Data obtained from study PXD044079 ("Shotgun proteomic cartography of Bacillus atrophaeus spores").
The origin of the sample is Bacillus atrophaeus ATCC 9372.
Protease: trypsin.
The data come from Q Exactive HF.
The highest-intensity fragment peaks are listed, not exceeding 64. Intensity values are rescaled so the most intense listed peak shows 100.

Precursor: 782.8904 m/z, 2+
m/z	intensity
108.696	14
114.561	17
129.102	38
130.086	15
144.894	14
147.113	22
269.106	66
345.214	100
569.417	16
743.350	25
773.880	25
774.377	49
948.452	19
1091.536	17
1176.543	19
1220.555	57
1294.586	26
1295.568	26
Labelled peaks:
| m/z | ion |
|---|---|
| 129.102 | y1-H2O |
| 130.086 | y1-NH3 |
| 147.113 | y1 |
| 345.214 | y3 |
| 743.350 | b6 |
| 773.880 | precursor-H2O(2+) |
| 774.377 | precursor-NH3(2+) |
| 1220.555 | b11 |
Best hit: NPYRPDTAGFTPTK
Conf.: low